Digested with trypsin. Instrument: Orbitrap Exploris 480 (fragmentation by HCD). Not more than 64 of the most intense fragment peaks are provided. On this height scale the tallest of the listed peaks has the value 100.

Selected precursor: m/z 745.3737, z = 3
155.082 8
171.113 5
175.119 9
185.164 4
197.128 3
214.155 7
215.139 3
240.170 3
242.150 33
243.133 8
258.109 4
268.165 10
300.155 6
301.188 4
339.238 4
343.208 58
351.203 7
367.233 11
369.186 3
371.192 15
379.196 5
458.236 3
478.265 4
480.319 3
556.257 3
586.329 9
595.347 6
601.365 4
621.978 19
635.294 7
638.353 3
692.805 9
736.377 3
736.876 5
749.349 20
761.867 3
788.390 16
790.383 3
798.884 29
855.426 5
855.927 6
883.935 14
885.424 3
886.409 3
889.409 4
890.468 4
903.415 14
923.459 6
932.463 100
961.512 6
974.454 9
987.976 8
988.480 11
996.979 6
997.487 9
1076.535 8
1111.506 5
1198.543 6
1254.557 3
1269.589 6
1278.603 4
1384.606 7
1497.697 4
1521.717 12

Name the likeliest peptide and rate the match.
#1 AGIEPGIVIDASHAN[+0.9840]SDKDPAR (almost certain, 99%)

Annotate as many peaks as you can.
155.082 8 internal-PG
171.113 5 internal-GI
175.119 9 y1
185.164 4 none
197.128 3 none
214.155 7 a3
215.139 3 internal-IE-28
240.170 3 none
242.150 33 b3
243.133 8 internal-IE
258.109 4 none
268.165 10 internal-PGI
300.155 6 internal-GIE
301.188 4 none
339.238 4 none
343.208 58 y3
351.203 7 none
367.233 11 internal-PGIV
369.186 3 none
371.192 15 b4
379.196 5 none
458.236 3 y4
478.265 4 none
480.319 3 internal-PGIVI
556.257 3 y10^2
586.329 9 y5
595.347 6 internal-PGIVID
601.365 4 none
621.978 19 none
635.294 7 y12^2
638.353 3 b7
692.805 9 y13^2
736.377 3 none
736.876 5 none
749.349 20 y14^2
761.867 3 none
788.390 16 y7
790.383 3 none
798.884 29 y15^2
855.426 5 y16^2
855.927 6 y16^2 isotope
883.935 14 y17^2
885.424 3 none
886.409 3 none
889.409 4 none
890.468 4 none
903.415 14 y8
923.459 6 y18-18^2
932.463 100 y18^2
961.512 6 none
974.454 9 y9
987.976 8 y19-18^2
988.480 11 y19-18^2 isotope
996.979 6 y19^2
997.487 9 y19^2 isotope
1076.535 8 none
1111.506 5 y10
1198.543 6 y11
1254.557 3 none
1269.589 6 y12
1278.603 4 none
1384.606 7 y13
1497.697 4 y14
1521.717 12 none

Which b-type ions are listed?
b3, b4 and b7.

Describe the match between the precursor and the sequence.
Calculation gives m/z 745.3731, hence an error of +0.8 ppm.

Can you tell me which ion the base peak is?
The ion y18^2 accounts for m/z 932.463: the last 18 residues (PGIVIDASHANSDKDPAR), charge 2+.

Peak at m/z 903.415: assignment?
m/z 903.415: y8, the last 8 residues (NSDKDPAR), charge 1+.